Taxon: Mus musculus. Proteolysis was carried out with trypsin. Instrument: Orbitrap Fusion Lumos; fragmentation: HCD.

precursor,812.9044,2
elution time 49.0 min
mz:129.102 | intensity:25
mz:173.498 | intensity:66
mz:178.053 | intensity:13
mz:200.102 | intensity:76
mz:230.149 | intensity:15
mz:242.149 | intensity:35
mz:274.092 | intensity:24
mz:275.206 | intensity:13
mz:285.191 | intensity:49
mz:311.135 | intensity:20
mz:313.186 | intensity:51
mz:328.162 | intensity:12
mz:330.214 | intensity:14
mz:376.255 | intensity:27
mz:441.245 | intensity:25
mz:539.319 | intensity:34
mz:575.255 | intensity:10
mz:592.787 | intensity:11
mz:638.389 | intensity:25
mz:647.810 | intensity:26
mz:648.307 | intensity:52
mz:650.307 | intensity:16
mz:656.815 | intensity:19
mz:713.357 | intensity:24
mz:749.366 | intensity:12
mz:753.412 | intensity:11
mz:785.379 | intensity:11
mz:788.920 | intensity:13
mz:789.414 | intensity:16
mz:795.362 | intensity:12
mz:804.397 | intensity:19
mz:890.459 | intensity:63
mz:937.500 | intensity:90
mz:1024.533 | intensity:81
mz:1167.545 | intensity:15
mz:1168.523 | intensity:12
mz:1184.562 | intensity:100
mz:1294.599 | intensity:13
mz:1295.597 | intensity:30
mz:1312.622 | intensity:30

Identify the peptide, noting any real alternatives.
AGALQC[Carbamidomethyl]SPSDVYTKK, probability 0.99

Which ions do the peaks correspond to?
275.206 (y2); 376.255 (y3); 539.319 (y4); 638.389 (y5); 753.412 (y6); 937.500 (y8); 1024.533 (y9); 1184.562 (y10); 592.787 (y10^2+); 1312.622 (y11); 656.815 (y11^2+); 713.357 (y12^2+); 200.102 (b3); 313.186 (b4); 441.245 (b5); 129.102 (y1-18); 1167.545 (y10-17); 1294.599 (y11-18); 1295.597 (y11-17); 647.810 (y11-18^2+); 648.307 (y11-17^2+); 285.191 (a4); 804.397 (p-17^2+); 230.149 (internal TK); 242.149 (internal LQ)

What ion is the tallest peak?
For m/z 1184.562, the assignment is y10: the last 10 residues (CSPSDVYTKK), charge 1+.

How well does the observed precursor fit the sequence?
theoretical_mz=812.9036; error=+1.0 ppm.